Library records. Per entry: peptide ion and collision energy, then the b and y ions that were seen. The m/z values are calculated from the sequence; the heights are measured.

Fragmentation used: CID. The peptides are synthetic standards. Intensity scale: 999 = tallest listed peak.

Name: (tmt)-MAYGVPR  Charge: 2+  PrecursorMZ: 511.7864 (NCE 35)
• 175.1190 ... 110 (y1+)
• 272.1717 ... 120 (y2+)
• 361.2107 ... 230 (b1+)
• 371.2401 ... 30 (y3+)
• 428.2616 ... 90 (y4+)
• 432.2478 ... 180 (b2+)
• 591.3250 ... 200 (y5+)
• 595.3112 ... 90 (b3+)
• 652.3326 ... 380 (b4+)
• 662.3621 ... 440 (y6+)
• 751.4010 ... 999 (b5+)
• 848.4538 ... 50 (b6+)

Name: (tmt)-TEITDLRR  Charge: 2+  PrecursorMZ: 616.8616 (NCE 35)
• 175.1190 ... 120 (y1+)
• 330.6930 ... 10 (y5++)
• 331.2201 ... 50 (y2+)
• 387.2350 ... 30 (y6++)
• 444.3041 ... 569 (y3+)
• 451.7563 ... 10 (y7++)
• 460.2605 ... 160 (b2+)
• 529.8058 ... 380 (b7++)
• 559.3311 ... 40 (y4+)
• 573.3445 ... 170 (b3+)
• 660.3787 ... 20 (y5+)
• 674.3922 ... 30 (b4+)
• 773.4628 ... 90 (y6+)
• 789.4192 ... 999 (b5+)
• 902.5054 ... 50 (y7+)
• 1058.6044 ... 799 (b7+)

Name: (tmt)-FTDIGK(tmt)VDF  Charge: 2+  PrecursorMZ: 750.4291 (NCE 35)
• 377.2386 ... 40 (b1+)
• 478.2863 ... 20 (b2+)
• 560.8420 ... 60 (b6++)
• 593.3132 ... 270 (b3+)
• 610.3762 ... 110 (b7++)
• 667.8896 ... 999 (b8++)
• 706.3973 ... 80 (b4+)
• 737.4395 ... 10 (y4+)
• 794.4610 ... 80 (y5+)
• 907.5450 ... 190 (y6+)
• 1022.5720 ... 30 (y7+)
• 1123.6196 ... 40 (y8+)

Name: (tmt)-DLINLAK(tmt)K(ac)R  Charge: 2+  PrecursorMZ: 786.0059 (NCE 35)
• 345.1971 ... 200 (b1+)
• 458.2812 ... 150 (b2+)
• 500.8269 ... 30 (y6++)
• 557.3689 ... 40 (y7++)
• 571.3653 ... 130 (b3+)
• 613.8973 ... 999 (b7++)
• 685.4082 ... 170 (b4+)
• 698.9500 ... 120 (b8++)
• 702.4824 ... 70 (y3+)
• 773.5195 ... 90 (y4+)
• 798.4922 ... 50 (b5+)
• 869.5294 ... 80 (b6+)
• 886.6036 ... 90 (y5+)
• 1000.6465 ... 220 (y6+)
• 1113.7306 ... 120 (y7+)
• 1226.7872 ... 140 (b7+)
• 1396.8928 ... 90 (b8+)

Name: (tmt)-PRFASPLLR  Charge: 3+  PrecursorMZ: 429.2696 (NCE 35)
• 175.1190 ... 210 (y1+)
• 242.1657 ... 250 (b2++)
• 249.6736 ... 130 (y4++)
• 288.2030 ... 40 (y2+)
• 293.1896 ... 30 (y5++)
• 315.6999 ... 40 (b3++)
• 328.7081 ... 10 (y6++)
• 351.2184 ... 50 (b4++)
• 394.7345 ... 210 (b5++)
• 401.2871 ... 80 (y3+)
• 402.2423 ... 20 (y7++)
• 443.2608 ... 90 (b6++)
• 498.3398 ... 380 (y4+)
• 499.8029 ... 999 (b7++)
• 556.3449 ... 619 (b8++)
• 585.3719 ... 180 (y5+)
• 656.4090 ... 80 (y6+)
• 701.4296 ... 10 (b4+)
• 788.4617 ... 20 (b5+)
• 803.4774 ... 70 (y7+)
• 998.5984 ... 90 (b7+)

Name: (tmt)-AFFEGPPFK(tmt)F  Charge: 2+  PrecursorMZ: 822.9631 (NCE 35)
• 301.2073 ... 200 (b1+)
• 432.7627 ... 20 (y5++)
• 448.2757 ... 320 (b2+)
• 461.2734 ... 10 (y6++)
• 523.3442 ... 160 (y2+)
• 595.3442 ... 270 (b3+)
• 670.4125 ... 40 (y3+)
• 724.3867 ... 749 (b4+)
• 740.4236 ... 999 (b9++)
• 767.4653 ... 170 (y4+)
• 781.4082 ... 460 (b5+)
• 864.5181 ... 519 (y5+)
• 878.4610 ... 40 (b6+)
• 921.5396 ... 889 (y6+)
• 1050.5822 ... 210 (y7+)
• 1122.5822 ... 70 (b8+)
• 1197.6505 ... 220 (y8+)
• 1344.7190 ... 150 (y9+)

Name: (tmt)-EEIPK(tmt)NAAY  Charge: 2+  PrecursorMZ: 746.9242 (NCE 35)
• 359.2128 ... 130 (b1+)
• 488.2554 ... 539 (b2+)
• 528.3287 ... 80 (b5++)
• 585.3502 ... 200 (b6++)
• 601.3395 ... 430 (b3+)
• 620.8687 ... 639 (b7++)
• 656.3873 ... 999 (b8++)
• 698.3922 ... 20 (b4+)
• 795.4562 ... 30 (y5+)
• 892.5090 ... 689 (y6+)
• 1005.5930 ... 200 (y7+)
• 1055.6501 ... 10 (b5+)
• 1134.6356 ... 100 (y8+)

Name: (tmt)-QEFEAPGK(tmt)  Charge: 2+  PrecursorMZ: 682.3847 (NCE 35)
• 358.2288 ... 240 (b1+)
• 376.2757 ... 190 (y1+)
• 433.2972 ... 70 (y2+)
• 487.2714 ... 420 (b2+)
• 530.3500 ... 999 (y3+)
• 601.3871 ... 619 (y4+)
• 634.3398 ... 230 (b3+)
• 730.4297 ... 180 (y5+)
• 763.3824 ... 829 (b4+)
• 834.4195 ... 699 (b5+)
• 877.4981 ... 410 (y6+)
• 931.4723 ... 20 (b6+)
• 988.4937 ... 110 (b7+)
• 1006.5406 ... 290 (y7+)

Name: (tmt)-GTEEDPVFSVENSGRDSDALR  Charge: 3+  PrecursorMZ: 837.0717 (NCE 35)
• 287.1917 ... 10 (b1+)
• 359.2401 ... 340 (y3+)
• 388.2393 ... 20 (b2+)
• 474.2671 ... 20 (y4+)
• 488.7440 ... 10 (y9++)
• 517.2819 ... 70 (b3+)
• 545.7654 ... 130 (y10++)
• 561.2991 ... 220 (y5+)
• 610.2867 ... 10 (y11++)
• 646.3245 ... 80 (b4+)
• 659.8209 ... 40 (y12++)
• 676.3260 ... 60 (y6+)
• 703.3369 ... 20 (y13++)
• 761.3515 ... 999 (b5+)
• 776.8712 ... 30 (y14++)
• 826.4053 ... 10 (y15++)
• 858.4042 ... 60 (b6+)
• 874.9318 ... 879 (y16++)
• 917.4445 ... 60 (b15++)
• 932.4452 ... 70 (y17++)
• 957.4727 ... 110 (b7+)
• 974.9579 ... 340 (b16++)
• 976.4807 ... 50 (y9+)
• 996.9665 ... 50 (y18++)
• 1018.4739 ... 20 (b17++)
• 1061.4878 ... 20 (y19++)
• 1075.9874 ... 460 (b18++)
• 1090.5236 ... 10 (y10+)
• 1104.5410 ... 40 (b8+)
• 1111.5060 ... 70 (b19++)
• 1112.0116 ... 100 (y20++)
• 1168.0480 ... 220 (b20++)
• 1191.5731 ... 20 (b9+)
• 1290.6415 ... 10 (b10+)
• 1419.6841 ... 40 (b11+)

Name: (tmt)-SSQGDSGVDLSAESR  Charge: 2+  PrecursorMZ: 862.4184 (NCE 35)
• 262.1510 ... 90 (y2+)
• 317.2022 ... 30 (b1+)
• 391.1936 ... 10 (y3+)
• 404.2343 ... 40 (b2+)
• 462.2307 ... 20 (y4+)
• 532.2928 ... 80 (b3+)
• 549.2627 ... 60 (y5+)
• 589.3143 ... 40 (b4+)
• 662.3468 ... 949 (y6+)
• 704.3412 ... 899 (b5+)
• 777.3737 ... 70 (y7+)
• 791.3733 ... 60 (b6+)
• 848.3947 ... 60 (b7+)
• 876.4421 ... 20 (y8+)
• 933.4636 ... 60 (y9+)
• 947.4631 ... 120 (b8+)
• 1020.4956 ... 889 (y10+)
• 1062.4901 ... 999 (b9+)
• 1135.5226 ... 40 (y11+)
• 1175.5742 ... 120 (b10+)
• 1192.5441 ... 110 (y12+)
• 1262.6062 ... 60 (b11+)
• 1320.6027 ... 20 (y13+)
• 1333.6433 ... 40 (b12+)
• 1407.6346 ... 80 (y14+)
• 1462.6859 ... 230 (b13+)
• 1549.7179 ... 50 (b14+)

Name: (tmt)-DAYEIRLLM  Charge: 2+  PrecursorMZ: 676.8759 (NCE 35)
• 263.1424 ... 20 (y2+)
• 345.1971 ... 180 (b1+)
• 416.2343 ... 80 (b2+)
• 489.2663 ... 350 (b6++)
• 532.3276 ... 50 (y4+)
• 545.8083 ... 180 (b7++)
• 579.2976 ... 140 (b3+)
• 602.3504 ... 230 (b8++)
• 645.4116 ... 999 (y5+)
• 708.3402 ... 729 (b4+)
• 774.4542 ... 30 (y6+)
• 821.4243 ... 60 (b5+)
• 937.5176 ... 70 (y7+)
• 977.5254 ... 10 (b6+)
• 1008.5547 ... 180 (y8+)

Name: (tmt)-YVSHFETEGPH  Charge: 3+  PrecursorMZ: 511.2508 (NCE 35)
• 156.0768 ... 150 (y1+)
• 253.1295 ... 80 (y2+)
• 310.1510 ... 260 (y3+)
• 358.7001 ... 999 (b4++)
• 393.2336 ... 70 (b1+)
• 408.6798 ... 100 (y7++)
• 432.2343 ... 430 (b5++)
• 439.1936 ... 80 (y4+)
• 477.2092 ... 260 (y8++)
• 492.3019 ... 270 (b2+)
• 496.7556 ... 709 (b6++)
• 520.7252 ... 10 (y9++)
• 540.2413 ... 629 (y5+)
• 547.2794 ... 180 (b7++)
• 570.2595 ... 20 (y10++)
• 579.3340 ... 949 (b3+)
• 611.8007 ... 210 (b8++)
• 640.3115 ... 979 (b9++)
• 669.2839 ... 779 (y6+)
• 688.8378 ... 480 (b10++)
• 716.3929 ... 659 (b4+)
• 816.3522 ... 849 (y7+)
• 863.4613 ... 70 (b5+)
• 992.5039 ... 50 (b6+)

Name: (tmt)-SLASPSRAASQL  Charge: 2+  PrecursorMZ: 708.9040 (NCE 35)
• 260.1605 ... 11 (y2+)
• 317.2022 ... 440 (b1+)
• 347.1925 ... 32 (y3+)
• 418.2296 ... 11 (y4+)
• 430.2863 ... 548 (b2+)
• 458.7460 ... 21 (y9++)
• 464.7743 ... 247 (b7++)
• 489.2667 ... 32 (y5+)
• 494.2645 ... 11 (y10++)
• 500.2929 ... 150 (b8++)
• 501.3234 ... 730 (b3+)
• 535.8114 ... 161 (b9++)
• 550.8066 ... 32 (y11++)
• 579.3275 ... 290 (b10++)
• 588.3555 ... 999 (b4+)
• 643.3568 ... 999 (b11++)
• 645.3679 ... 107 (y6+)
• 685.4082 ... 215 (b5+)
• 732.3999 ... 64 (y7+)
• 772.4402 ... 107 (b6+)
• 829.4526 ... 774 (y8+)
• 916.4847 ... 763 (y9+)
• 928.5413 ... 64 (b7+)
• 987.5218 ... 892 (y10+)
• 999.5784 ... 32 (b8+)
• 1070.6156 ... 97 (b9+)
• 1100.6058 ... 408 (y11+)
• 1157.6476 ... 86 (b10+)
• 1285.7062 ... 11 (b11+)